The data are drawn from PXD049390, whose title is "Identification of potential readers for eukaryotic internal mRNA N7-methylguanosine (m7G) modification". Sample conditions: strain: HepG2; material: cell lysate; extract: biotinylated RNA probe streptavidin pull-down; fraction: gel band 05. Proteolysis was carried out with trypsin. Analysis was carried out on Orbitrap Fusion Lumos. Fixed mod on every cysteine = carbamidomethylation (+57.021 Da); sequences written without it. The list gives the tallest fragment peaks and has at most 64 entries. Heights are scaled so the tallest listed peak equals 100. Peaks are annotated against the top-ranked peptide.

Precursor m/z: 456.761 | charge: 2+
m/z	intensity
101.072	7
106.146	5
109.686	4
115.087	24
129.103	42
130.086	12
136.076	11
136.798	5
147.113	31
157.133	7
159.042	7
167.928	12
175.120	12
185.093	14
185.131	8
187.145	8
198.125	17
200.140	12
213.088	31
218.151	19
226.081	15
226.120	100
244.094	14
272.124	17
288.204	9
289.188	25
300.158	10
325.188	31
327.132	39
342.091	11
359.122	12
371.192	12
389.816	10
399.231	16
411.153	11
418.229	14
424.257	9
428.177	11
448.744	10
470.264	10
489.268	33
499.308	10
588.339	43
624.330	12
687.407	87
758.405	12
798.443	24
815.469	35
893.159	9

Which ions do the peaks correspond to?
immonium Q (101.072), y1-H2O (129.103), y1-NH3 (130.086), y1 (147.113), a2 (198.125), y2-H2O (200.140), y2 (218.151), b2 (226.120), int. AEA (272.124), y3 (289.188), int. VAE (300.158), b3 (325.188), int. VAEA (371.192), y8-H2O(2+) (399.231), y4 (418.229), b4 (424.257), y5 (489.268), y6 (588.339), y7 (687.407), y8-NH3 (798.443), y8 (815.469)

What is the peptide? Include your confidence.
PQVVAEAAK
Assignment confidence: 0.99

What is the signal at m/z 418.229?
mz=418.229; ion=y4; description=the last 4 residues (EAAK), charge 1+